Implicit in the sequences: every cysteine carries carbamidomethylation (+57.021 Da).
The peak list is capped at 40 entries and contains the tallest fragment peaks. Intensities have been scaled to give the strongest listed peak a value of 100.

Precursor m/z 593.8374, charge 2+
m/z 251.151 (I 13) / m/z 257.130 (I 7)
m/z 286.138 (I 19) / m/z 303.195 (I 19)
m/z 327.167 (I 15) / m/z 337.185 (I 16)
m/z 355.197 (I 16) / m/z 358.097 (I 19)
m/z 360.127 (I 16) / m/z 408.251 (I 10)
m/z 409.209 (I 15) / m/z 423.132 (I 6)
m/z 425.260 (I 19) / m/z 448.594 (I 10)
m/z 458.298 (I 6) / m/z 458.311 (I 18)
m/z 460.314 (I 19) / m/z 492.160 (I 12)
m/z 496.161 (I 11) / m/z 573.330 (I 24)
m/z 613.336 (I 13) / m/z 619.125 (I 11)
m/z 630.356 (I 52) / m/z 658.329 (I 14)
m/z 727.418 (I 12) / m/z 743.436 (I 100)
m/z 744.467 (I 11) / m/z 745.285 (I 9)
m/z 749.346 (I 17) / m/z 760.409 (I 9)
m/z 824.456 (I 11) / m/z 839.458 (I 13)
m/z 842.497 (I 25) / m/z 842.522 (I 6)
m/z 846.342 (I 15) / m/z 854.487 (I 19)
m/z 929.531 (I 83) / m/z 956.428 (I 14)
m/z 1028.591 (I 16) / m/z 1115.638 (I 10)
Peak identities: internal LGD at 286.138, b4-H2O at 327.167, y4 at 458.311, y5 at 573.330, y6-NH3 at 613.336, y6 at 630.356, y7 at 743.436, b9-H2O at 824.456, y8 at 842.497, y9 at 929.531, y10 at 1028.591, y11 at 1115.638
Ranked matches: {"ASVSVLGDILGR": "99%"}
PTMs: none; Elemental formula: C51H91N15O17; Theoretical neutral mass: 1185.6717 Da; Error: -9.7 ppm; Intensity explained: 52%; Backbone bonds with an ion: 8 of 11; Measured neutral mass: 1185.660 Da

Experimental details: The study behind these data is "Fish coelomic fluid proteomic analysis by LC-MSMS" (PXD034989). Protease for the digest: trypsin. MS/MS acquired on timsTOF Pro.